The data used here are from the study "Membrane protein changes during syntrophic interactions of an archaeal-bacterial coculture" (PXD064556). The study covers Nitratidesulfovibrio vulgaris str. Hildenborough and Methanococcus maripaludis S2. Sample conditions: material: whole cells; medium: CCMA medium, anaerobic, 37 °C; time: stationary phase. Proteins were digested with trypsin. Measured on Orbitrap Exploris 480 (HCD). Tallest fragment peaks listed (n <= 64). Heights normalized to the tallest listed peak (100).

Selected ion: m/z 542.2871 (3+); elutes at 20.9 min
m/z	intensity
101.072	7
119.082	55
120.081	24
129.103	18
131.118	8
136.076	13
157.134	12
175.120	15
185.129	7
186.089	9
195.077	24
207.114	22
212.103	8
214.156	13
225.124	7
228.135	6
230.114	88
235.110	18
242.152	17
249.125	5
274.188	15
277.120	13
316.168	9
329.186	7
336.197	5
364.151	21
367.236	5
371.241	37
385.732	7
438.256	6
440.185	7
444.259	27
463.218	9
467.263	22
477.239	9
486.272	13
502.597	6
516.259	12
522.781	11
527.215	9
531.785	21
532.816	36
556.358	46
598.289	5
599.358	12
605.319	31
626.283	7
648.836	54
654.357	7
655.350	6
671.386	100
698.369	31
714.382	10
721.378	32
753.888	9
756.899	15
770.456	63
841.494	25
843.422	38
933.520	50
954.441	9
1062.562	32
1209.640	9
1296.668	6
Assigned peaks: 101.072 (imm(Q)), 120.081 (imm(F)), 136.076 (imm(Y)), 175.120 (y1), 207.114 (int. SF-CO), 212.103 (b2-H2O), 228.135 (int. QV), 230.114 (b2), 235.110 (int. SF), 249.125 (int. FE-CO), 274.188 (y2), 277.120 (int. FE), 329.186 (b3), 336.197 (y6^2), 364.151 (int. SFE), 371.241 (y3), 385.732 (y7^2), 440.185 (int. FEY), 463.218 (int. VSFE), 467.263 (y8^2), 522.781 (y9-H2O^2), 527.215 (int. SFEY), 531.785 (y9^2), 556.358 (y5), 605.319 (y10^2), 648.836 (y11^2), 654.357 (y6-NH3), 671.386 (y6), 698.369 (y12^2), 753.888 (y13-NH3^2), 770.456 (y7), 933.520 (y8), 1062.562 (y9), 1209.640 (y10), 1296.668 (y11)
Putative peptide: TQVSFEYVDGKPVR 0.99
Modified residues: none
Molecular formula: C73H113N19O23
Cleavages seen: 11 of 13
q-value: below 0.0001
Source protein: S-adenosylmethionine synthase (metK, Q729A3)
Measured neutral mass: 1623.839 Da
Residues the ladder does not order: T1-Q2, G10-K11